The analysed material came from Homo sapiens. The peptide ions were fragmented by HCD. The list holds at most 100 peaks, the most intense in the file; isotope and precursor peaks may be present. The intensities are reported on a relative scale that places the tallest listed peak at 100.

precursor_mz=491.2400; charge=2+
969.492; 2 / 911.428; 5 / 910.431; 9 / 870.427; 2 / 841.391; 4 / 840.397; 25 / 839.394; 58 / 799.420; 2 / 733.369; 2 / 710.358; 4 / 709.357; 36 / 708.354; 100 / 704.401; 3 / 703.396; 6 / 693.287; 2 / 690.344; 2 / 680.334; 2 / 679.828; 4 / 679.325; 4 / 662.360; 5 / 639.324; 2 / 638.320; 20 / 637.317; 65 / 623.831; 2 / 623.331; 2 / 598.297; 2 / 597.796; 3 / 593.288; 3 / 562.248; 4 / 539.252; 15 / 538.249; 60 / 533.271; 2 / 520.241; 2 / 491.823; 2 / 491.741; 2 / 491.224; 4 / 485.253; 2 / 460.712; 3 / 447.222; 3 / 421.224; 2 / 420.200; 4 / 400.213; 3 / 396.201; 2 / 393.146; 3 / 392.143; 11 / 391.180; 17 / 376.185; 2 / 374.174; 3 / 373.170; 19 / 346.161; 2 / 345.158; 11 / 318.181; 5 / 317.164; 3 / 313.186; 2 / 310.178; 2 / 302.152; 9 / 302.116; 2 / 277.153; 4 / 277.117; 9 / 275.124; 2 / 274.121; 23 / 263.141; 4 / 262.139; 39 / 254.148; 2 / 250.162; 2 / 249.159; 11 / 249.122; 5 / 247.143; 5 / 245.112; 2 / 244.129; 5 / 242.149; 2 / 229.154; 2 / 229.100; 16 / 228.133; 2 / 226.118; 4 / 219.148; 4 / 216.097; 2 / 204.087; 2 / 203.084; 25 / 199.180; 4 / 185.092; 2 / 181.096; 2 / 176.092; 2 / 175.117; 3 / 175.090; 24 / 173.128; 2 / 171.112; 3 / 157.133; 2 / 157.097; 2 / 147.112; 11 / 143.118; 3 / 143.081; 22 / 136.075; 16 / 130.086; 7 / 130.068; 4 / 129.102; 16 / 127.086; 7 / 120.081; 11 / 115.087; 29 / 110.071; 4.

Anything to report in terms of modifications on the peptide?
No reportable modification.

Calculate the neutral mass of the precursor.
First m/z − 1.00728, then × 2: 980.465 Da.

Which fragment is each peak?
115.087 is a2, 120.081 is immonium F, 129.102 is y1-H2O, 130.086 is y1-NH3, 143.081 is b2, 143.118 is internal AV-CO, 147.112 is y1, 171.112 is internal AV, 175.090 is internal AM-CO, 176.092 is internal AM-CO isotope, 203.084 is internal AM, 204.087 is internal AM isotope, 219.148 is internal VF-CO, 244.129 is y2-H2O, 245.112 is y2-NH3, 247.143 is internal VF, 249.122 is internal FE-CO, 262.139 is y2, 263.141 is y2 isotope, 274.121 is b3, 275.124 is b3 isotope, 277.117 is internal FE, 302.152 is internal MAV, 317.164 is a4, 318.181 is internal AVF, 345.158 is b4, 346.161 is b4 isotope, 373.170 is y3-H2O, 374.174 is y3-H2O isotope, 376.185 is internal VFE, 391.180 is y3, 392.143 is internal FED, 393.146 is internal FED isotope, 420.200 is y7++, 447.222 is internal AVFE, 520.241 is y4-H2O, 538.249 is y4, 539.252 is y4 isotope, 637.317 is y5, 638.320 is y5 isotope, 639.324 is y5 2nd isotope, 690.344 is y6-H2O, 708.354 is y6, 709.357 is y6 isotope, 710.358 is y6 2nd isotope, 839.394 is y7, 840.397 is y7 isotope, 910.431 is y8, 911.428 is y8 isotope

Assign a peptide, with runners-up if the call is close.
AAMAVFEDK 99%